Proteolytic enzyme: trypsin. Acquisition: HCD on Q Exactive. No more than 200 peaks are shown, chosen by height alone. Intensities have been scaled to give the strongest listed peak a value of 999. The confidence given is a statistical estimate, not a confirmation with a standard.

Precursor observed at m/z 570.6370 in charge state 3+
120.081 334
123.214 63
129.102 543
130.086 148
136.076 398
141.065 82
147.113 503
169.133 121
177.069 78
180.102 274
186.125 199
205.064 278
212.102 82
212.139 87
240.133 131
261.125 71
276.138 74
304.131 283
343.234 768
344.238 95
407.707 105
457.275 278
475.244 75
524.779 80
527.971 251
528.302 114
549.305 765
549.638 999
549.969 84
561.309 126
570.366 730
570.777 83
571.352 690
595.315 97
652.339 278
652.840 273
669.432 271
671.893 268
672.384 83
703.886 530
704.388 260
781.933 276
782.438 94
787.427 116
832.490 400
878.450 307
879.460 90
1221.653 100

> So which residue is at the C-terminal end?
Lysine (K).

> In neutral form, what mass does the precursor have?
With 1.00728 as the proton mass, (m/z − 1.00728) × 3 = 1708.889 Da.

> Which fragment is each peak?
129.102 -> y1-H2O | 130.086 -> y1-NH3 | 136.076 -> immonium Y | 141.065 -> b2-CH4SO | 147.113 -> y1 | 177.069 -> a2 | 186.125 -> GK internal | 205.064 -> b2 | 212.102 -> NP internal | 240.133 -> b3-CH4SO | 276.138 -> a3 | 304.131 -> b3 | 343.234 -> y3 | 344.238 -> y3 iso1 | 457.275 -> y4 | 549.305 -> p-CH4SO^3 | 549.638 -> p-CH4SO^3 iso1 | 549.969 -> p-CH4SO^3 iso2 | 669.432 -> y6 | 671.893 -> y12-CH4SO^2 | 703.886 -> y12^2 | 704.388 -> y12^2 iso1 | 781.933 -> y14^2 | 782.438 -> y14^2 iso1 | 832.490 -> y7 | 1221.653 -> y10

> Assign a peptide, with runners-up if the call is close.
{"M[Oxidation]GVGKLEM[Oxidation]YVLNPVK": "99%"}

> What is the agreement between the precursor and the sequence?
The expected m/z is 570.6370, making the error 0.0 ppm.

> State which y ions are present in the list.
y1, y3, y4, y6, y7, y10, y12 and y14.

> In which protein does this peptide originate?
Microtubule-associated protein 1B (MAP1B, P46821, Homo sapiens), residues 415 to 429 (other genes whose proteins hold it: 1).